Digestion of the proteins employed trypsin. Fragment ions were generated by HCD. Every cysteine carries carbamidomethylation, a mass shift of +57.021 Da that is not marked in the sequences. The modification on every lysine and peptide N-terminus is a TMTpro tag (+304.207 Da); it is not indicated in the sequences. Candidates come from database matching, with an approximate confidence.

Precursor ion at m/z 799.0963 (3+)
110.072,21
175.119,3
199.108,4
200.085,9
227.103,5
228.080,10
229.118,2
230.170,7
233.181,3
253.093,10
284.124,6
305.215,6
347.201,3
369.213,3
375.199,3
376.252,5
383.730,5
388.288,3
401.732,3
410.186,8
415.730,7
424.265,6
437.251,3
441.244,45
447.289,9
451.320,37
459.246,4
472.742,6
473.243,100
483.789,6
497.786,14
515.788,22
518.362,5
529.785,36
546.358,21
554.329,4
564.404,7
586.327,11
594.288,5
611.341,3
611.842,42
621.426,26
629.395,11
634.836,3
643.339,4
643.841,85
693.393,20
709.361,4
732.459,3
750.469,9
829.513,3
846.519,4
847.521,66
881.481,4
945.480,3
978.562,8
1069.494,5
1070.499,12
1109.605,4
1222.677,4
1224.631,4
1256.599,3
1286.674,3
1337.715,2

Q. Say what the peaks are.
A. 110.072 -> Imm-H; 199.108 -> int PE-CO; 227.103 -> int PE; 229.118 -> int DI; 253.093 -> int HD; 284.124 -> int PEG; 305.215 -> cleaved tag; 376.252 -> b1; 415.730 -> b5 2+; 424.265 -> y5 2+; 447.289 -> b2; 451.320 -> y1; 473.243 -> b6 2+; 518.362 -> a3; 529.785 -> b7 2+; 546.358 -> b3; 564.404 -> y2; 586.327 -> b8 2+; 621.426 -> y3; 629.395 -> b4-CH4SO; 634.836 -> b9-H2O 2+; 643.841 -> b9 2+; 693.393 -> b4; 709.361 -> b10 2+; 732.459 -> y4-H2O; 750.469 -> y4; 829.513 -> y5-H2O; 847.521 -> y5; 881.481 -> b6-CH4SO; 945.480 -> b6; 978.562 -> y6; 1109.605 -> y7; 1222.677 -> b9-CH4SO; 1224.631 -> y8; 1286.674 -> b9; 1337.715 -> y9

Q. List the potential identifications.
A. AAVM(+15.99)HDILDMMPEGIK (99%)

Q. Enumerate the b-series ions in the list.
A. b1, b2, b3, b4, b5, b6, b7, b8, b9 and b10.

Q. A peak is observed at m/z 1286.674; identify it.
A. The peak at m/z 1286.674 comes from b9, that is, the first 9 residues (AAVMHDILD), charge 1+.